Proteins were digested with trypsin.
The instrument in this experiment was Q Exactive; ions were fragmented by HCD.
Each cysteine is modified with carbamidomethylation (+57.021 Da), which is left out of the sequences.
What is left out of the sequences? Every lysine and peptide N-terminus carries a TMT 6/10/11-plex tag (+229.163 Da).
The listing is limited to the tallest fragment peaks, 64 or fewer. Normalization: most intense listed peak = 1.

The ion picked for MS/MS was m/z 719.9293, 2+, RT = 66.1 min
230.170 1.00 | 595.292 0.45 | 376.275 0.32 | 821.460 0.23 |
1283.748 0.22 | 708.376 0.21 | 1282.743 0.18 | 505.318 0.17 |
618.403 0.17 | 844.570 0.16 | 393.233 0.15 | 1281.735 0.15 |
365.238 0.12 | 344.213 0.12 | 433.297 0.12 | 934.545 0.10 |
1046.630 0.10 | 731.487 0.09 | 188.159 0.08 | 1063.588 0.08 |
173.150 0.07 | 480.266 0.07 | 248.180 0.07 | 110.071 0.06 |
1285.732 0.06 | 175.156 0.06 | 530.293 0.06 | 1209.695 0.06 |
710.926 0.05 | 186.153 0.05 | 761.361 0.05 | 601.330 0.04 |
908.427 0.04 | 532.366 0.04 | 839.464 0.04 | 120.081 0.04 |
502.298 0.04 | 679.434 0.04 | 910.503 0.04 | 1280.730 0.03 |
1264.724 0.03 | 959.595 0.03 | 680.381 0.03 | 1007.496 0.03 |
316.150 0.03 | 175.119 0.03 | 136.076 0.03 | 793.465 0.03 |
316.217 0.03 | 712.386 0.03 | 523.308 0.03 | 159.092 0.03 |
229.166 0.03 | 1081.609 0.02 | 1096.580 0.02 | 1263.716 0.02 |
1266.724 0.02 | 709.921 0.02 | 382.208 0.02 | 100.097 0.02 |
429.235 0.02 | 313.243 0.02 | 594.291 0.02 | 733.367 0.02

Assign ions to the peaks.
imm. Y (136.076), intact tag (230.170), SDL internal (316.150), a1 (365.238), y1 (376.275), b1 (393.233), SDLL internal (429.235), b2 (480.266), y2 (505.318), b3 (595.292), y3 (618.403), a4 (680.381), b4 (708.376), precursor-H2O++ (710.926), y4 (731.487), a5 (793.465), b5 (821.460), y5 (844.570), b6 (934.545), y6 (959.595), y7 (1046.630), b7 (1063.588)

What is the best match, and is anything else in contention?
YSDLLLEK (secure)
Likely also present: NWACFVGK (2+, m/z 720.40): y2 (433.297), b2 (530.293), y3 (532.366), b3 (601.330), y4 (679.434), b4 (761.361), y5 (839.464), b5 (908.427), y6 (910.503), b6 (1007.496), y7 (1096.580)